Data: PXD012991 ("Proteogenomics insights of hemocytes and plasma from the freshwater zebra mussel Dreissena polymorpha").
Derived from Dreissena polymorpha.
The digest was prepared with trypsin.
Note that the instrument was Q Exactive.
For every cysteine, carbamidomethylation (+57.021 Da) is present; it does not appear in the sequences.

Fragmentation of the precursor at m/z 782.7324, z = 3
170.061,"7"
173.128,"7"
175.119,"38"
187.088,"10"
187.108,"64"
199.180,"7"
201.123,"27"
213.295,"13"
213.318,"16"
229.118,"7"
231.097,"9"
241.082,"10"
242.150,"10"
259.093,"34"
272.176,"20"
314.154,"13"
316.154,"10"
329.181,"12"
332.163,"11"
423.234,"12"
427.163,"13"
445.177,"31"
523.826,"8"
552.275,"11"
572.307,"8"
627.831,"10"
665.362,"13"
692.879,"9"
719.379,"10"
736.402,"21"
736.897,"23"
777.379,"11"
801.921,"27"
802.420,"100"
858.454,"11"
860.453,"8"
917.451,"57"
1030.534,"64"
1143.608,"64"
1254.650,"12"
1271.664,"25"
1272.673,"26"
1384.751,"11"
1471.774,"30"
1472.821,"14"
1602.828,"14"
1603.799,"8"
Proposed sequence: SVEEWLMSLQLLDHLETFR (confidence 0.99)
Molecular formula: C106H164N26O32S | Explained intensity: 80% | Protein: SAM domain-containing protein (DPMN_014139, A0A9D4S2F3) | Protein positions: 411-429 | Neutral mass: 2345.175 Da | Stretches of unproven order: S1-V2, E4-W5, T17-F18
What each peak is: 173.128: int SL-CO | 175.119: y1 | 187.108: b2 | 201.123: int SL | 229.118: int VE | 231.097: int ET | 241.082: int EE-H2O | 242.150: int LQ | 259.093: int EE | 314.154: int LMS-H2O | 316.154: b3 | 329.181: int SLQ | 332.163: int LMS | 423.234: y3 | 552.275: y4 | 572.307: y9++ | 627.831: y10-NH3++ | 665.362: y5 | 692.879: y11++ | 736.402: y12++ | 801.921: y13++ | 802.420: y6 | 858.454: y14++ | 917.451: y7 | 1030.534: y8 | 1143.608: y9 | 1254.650: y10-NH3 | 1271.664: y10 | 1272.673: y10 iso1 | 1384.751: y11 | 1471.774: y12 | 1602.828: y13